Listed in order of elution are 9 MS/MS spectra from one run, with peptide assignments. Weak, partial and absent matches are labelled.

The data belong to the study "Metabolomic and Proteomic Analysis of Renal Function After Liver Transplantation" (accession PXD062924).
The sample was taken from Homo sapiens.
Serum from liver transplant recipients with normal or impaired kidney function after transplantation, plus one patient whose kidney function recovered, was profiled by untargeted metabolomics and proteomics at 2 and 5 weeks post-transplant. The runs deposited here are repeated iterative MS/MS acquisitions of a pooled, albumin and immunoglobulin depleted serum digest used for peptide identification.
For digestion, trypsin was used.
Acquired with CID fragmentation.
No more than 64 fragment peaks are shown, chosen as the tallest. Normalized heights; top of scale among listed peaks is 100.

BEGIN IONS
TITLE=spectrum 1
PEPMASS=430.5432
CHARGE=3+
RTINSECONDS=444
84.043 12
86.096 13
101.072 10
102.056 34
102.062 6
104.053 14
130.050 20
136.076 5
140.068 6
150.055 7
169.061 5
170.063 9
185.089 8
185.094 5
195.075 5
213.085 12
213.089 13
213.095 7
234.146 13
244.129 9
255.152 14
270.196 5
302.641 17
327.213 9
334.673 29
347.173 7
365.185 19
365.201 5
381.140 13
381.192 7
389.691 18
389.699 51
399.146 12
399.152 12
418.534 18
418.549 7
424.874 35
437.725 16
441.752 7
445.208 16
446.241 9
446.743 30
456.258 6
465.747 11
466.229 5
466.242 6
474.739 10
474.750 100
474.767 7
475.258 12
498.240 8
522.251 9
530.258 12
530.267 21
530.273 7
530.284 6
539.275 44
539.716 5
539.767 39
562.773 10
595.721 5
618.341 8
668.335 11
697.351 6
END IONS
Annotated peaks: [(234.146, "y2 +SK"), (365.185, "y3 +M"), (389.699, "y6²⁺ +RQE"), (446.241, "y7²⁺ +L"), (474.750, "y8²⁺ +G"), (539.275, "y9²⁺ +E"), (213.089, "b2 +ET[Dehydrated]"), (399.152, "b4 +EG"), (668.335, "b6 +LR"), (334.673, "b6²⁺"), (347.173, "y3-H2O"), (302.641, "y5-H2O²⁺"), (437.725, "y7-NH3²⁺"), (465.747, "y8-H2O²⁺"), (466.242, "y8-NH3²⁺"), (530.267, "y9-H2O²⁺"), (195.075, "b2-H2O"), (381.140, "b4-H2O"), (102.056, "a1"), (185.094, "a2"), (424.874, "p-NH3³⁺"), (327.213, "int. GLR"), (456.258, "int. EGLR"), (84.043, "imm E-H2O"), (86.096, "imm L/I"), (101.072, "imm Q"), (104.053, "imm M")]
Candidate: ET[Dehydrated]EGLRQEMSK [0.50]; else E[Dehydrated]TEGLRQEMSK [0.25]; else ETE[Dehydrated]GLRQEMSK [0.10]
Localization is not certain.

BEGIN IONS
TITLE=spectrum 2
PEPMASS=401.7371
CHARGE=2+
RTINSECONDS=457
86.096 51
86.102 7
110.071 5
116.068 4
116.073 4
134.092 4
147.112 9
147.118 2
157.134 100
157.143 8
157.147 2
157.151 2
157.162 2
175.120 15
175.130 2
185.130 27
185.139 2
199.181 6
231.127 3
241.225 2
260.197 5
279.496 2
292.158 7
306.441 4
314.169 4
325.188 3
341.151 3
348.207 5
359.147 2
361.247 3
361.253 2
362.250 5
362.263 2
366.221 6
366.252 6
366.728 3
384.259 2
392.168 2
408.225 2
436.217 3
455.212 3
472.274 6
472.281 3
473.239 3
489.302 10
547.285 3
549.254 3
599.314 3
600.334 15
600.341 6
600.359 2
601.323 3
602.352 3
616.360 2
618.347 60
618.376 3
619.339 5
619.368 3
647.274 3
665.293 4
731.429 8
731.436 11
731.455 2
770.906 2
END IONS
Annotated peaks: [(147.112, "y1 +K"), (260.197, "y2 +I"), (361.247, "y3 +T"), (489.302, "y4 +Q"), (618.347, "y5 +E"), (731.429, "y6 +I"), (366.221, "y6²⁺"), (185.130, "b2 +AI"), (314.169, "b3 +E"), (472.274, "y4-NH3"), (600.334, "y5-H2O"), (601.323, "y5-NH3"), (157.134, "a2"), (86.096, "imm L/I")]
Candidate: AIEQTIK [0.99]
Chemical formula: C35H63N9O12
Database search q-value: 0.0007

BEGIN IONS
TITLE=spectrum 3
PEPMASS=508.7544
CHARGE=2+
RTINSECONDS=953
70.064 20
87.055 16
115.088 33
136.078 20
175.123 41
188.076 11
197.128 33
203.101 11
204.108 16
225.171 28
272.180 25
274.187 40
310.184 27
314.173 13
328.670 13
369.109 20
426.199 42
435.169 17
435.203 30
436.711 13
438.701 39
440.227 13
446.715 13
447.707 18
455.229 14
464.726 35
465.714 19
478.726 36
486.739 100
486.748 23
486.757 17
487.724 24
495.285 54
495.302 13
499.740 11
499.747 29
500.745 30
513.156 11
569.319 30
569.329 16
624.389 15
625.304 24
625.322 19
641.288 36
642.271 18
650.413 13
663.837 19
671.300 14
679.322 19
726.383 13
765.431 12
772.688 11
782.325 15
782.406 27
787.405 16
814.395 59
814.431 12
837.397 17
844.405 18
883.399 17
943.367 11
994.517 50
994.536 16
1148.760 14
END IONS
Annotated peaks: [(203.101, "a2"), (499.747, "p-H2O²⁺")]
Candidate: TEDTIFLR + a sodium ion in place of a proton (+21.982 Da) (site open) [0.40]

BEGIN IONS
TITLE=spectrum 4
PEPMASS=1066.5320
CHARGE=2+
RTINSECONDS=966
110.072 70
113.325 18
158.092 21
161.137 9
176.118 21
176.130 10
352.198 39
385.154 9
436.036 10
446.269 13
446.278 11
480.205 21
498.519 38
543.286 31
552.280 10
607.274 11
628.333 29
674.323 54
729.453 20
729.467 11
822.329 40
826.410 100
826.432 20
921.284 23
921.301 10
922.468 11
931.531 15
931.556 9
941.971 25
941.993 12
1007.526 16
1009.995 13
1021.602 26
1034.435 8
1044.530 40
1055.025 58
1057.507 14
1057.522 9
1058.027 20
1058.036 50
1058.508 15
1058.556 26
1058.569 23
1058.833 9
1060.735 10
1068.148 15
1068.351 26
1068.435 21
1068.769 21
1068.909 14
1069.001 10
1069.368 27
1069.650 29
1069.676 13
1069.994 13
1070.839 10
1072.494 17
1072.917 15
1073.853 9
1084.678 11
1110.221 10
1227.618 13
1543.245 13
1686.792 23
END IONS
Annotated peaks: no ion series assigned
Candidate: unidentified

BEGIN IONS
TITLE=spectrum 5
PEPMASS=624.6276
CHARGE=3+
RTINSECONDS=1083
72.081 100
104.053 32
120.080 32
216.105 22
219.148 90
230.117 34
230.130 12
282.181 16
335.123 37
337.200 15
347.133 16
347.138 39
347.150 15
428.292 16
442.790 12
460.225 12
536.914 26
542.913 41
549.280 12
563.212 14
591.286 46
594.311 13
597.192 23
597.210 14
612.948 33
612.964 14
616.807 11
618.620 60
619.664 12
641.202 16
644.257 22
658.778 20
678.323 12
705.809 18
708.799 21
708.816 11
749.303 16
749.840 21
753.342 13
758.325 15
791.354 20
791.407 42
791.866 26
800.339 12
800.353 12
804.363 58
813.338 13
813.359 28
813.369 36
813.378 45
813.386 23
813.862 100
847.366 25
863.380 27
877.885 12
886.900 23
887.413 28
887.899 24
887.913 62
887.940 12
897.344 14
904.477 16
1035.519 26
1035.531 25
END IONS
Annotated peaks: no ion series assigned
Candidate: no confident match

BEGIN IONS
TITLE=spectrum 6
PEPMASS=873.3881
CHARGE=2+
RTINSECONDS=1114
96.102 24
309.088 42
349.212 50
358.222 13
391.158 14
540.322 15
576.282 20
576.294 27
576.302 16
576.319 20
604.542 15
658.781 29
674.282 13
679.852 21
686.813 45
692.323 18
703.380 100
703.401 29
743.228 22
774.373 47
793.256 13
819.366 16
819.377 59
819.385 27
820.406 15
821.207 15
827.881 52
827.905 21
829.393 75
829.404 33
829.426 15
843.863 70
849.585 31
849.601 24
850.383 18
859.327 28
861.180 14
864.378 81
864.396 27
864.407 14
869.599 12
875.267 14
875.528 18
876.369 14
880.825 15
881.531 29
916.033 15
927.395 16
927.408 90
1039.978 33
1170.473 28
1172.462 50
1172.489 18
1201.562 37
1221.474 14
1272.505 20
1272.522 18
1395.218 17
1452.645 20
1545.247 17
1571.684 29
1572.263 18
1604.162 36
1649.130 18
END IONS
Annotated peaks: no ion series assigned
Candidate: no reliable match

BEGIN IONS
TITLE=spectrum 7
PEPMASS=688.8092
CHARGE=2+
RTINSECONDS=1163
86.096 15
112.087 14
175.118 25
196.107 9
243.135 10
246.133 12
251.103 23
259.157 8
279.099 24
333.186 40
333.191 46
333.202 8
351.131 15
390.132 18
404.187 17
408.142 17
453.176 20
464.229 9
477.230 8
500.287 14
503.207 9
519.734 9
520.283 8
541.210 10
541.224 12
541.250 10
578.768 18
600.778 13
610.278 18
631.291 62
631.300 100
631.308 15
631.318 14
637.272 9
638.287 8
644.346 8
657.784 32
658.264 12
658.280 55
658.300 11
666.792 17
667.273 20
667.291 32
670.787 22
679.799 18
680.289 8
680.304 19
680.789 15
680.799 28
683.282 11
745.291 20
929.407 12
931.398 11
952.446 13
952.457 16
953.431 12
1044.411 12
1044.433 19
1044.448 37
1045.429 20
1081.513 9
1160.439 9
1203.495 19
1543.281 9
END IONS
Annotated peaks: [(175.118, "y1 +R"), (333.186, "y3 +GT"), (631.300, "y10²⁺"), (279.099, "b2 +DY"), (929.407, "b7"), (1044.433, "b8 +D"), (1081.513, "y9-NH3"), (541.250, "y9-NH3²⁺"), (638.287, "b5-H2O"), (251.103, "a2"), (679.799, "p-H2O²⁺"), (680.304, "p-NH3²⁺"), (500.287, "int. LLC[Carbamidomethyl]L"), (86.096, "imm L/I"), (112.087, "imm R-NH3"), (680.799, "p-NH3²⁺ iso1"), (1045.429, "b8 iso1")]
Candidate: DYELLC[Carbamidomethyl]LDGTR, carrying a sodium ion in place of a proton (+21.982 Da) at an undetermined site [0.90]

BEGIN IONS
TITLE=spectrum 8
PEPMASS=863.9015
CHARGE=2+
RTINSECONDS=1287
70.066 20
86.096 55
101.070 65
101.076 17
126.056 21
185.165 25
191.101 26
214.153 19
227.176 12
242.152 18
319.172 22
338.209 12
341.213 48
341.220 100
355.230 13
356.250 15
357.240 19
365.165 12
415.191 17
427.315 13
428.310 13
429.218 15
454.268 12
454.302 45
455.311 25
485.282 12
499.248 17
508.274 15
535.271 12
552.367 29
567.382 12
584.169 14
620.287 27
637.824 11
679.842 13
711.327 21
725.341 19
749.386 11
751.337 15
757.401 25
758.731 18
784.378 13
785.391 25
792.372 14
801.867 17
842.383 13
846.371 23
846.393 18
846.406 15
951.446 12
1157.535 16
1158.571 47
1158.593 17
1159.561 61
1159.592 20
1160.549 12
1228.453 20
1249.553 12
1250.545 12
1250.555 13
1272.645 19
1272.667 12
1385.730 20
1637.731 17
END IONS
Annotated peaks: [(191.101, "y2 +TA"), (365.165, "y4 +SS"), (535.271, "y6 +GI"), (620.287, "b6"), (1249.553, "b13"), (1637.731, "b17"), (101.070, "a2"), (86.096, "imm L/I"), (1250.555, "b13 iso1")]
Candidate: AGAFC[Carbamidomethyl]LSEDAGLGISSTA [0.75]

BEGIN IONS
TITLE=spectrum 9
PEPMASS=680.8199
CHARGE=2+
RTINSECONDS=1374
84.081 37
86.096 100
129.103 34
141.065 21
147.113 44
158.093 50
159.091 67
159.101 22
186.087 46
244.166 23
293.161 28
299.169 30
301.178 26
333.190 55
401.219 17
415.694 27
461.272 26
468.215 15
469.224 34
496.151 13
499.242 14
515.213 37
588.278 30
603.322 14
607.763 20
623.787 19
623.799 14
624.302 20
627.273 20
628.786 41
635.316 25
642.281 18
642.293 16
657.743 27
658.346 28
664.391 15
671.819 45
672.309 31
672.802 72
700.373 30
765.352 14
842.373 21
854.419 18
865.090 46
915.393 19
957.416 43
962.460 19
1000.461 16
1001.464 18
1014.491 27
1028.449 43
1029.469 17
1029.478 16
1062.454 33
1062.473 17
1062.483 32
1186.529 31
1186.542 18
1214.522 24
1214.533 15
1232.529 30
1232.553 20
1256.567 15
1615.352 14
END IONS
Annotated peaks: [(147.113, "y1 +K"), (333.190, "y2 +W"), (642.281, "y5 +E[Cation:Na]SA"), (915.393, "y7 +C[Carbamidomethyl]L"), (1062.473, "y8 +F"), (588.278, "y9²⁺ +L"), (623.799, "y10²⁺ +A"), (186.087, "b2 +NA"), (299.169, "b3 +L"), (957.416, "b8"), (1028.449, "b9 +A"), (1214.533, "b10 +W"), (129.103, "y1-H2O"), (158.093, "a2"), (1186.529, "a10"), (671.819, "p-H2O²⁺"), (672.309, "p-NH3²⁺"), (84.081, "imm K-NH3"), (86.096, "imm L/I"), (159.091, "imm W"), (624.302, "y10²⁺ iso1")]
Candidate: NALFC[Carbamidomethyl]LESAWK plus a sodium ion in place of a proton (+21.982 Da), site not determined [0.90]